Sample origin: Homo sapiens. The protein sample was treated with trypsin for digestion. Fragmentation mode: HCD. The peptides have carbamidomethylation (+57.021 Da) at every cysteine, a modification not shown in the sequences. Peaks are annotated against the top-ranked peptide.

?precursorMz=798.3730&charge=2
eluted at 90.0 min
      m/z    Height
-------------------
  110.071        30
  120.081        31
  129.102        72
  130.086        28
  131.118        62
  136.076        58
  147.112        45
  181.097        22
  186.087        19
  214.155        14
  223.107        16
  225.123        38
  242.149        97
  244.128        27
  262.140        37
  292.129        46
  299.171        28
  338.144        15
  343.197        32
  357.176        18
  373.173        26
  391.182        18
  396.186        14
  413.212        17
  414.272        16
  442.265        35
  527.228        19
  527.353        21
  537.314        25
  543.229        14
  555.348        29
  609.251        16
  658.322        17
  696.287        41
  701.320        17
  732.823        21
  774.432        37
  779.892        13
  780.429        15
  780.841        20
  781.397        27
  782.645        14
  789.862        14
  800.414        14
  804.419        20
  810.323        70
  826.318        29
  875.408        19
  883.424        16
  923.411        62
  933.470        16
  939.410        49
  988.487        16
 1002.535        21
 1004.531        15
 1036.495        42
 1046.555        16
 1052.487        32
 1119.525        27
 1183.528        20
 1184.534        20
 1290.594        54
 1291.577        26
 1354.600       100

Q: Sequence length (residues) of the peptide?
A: 14 amino acid residues.

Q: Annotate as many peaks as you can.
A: 147.112: y1+ +K, 262.140: y2+ +D, 391.182: y3+ +E, 609.251: y5+ +SM, 696.287: y6+ +S, 810.323: y7+ +N, 923.411: y8+ +L, 1036.495: y9+ +L, 1183.528: y10+ +M[Oxidation], 1354.600: y12+ +GN, 242.149: b2+ +LQ, 299.171: b3+ +G, 413.212: b4+ +N, 129.102: y1-H2O+, 130.086: y1-NH3+, 244.128: y2-H2O+, 373.173: y3-H2O+, 1119.525: y10-CH4SO+, 1290.594: y12-CH4SO+, 732.823: y13-H2O++, 225.123: b2-NH3+, 396.186: b4-NH3+, 883.424: b8-NH3+, 214.155: a2+, 789.862: prec-NH3++, 186.087: int(QG), 1184.534: y10+ M+1

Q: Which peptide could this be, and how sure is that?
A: LQGNM[Oxidation]LLNSSMEDK
Certainty: 99%

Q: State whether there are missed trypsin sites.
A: None were missed.

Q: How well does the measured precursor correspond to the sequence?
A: The theoretical m/z is 798.3738, which gives an error of -1.0 ppm.

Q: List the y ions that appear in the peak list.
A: y1, y2, y3, y5, y6, y7, y8, y9, y10 and y12.

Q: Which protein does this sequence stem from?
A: Ermin (ERMN, Q8TAM6), residues 64 to 77.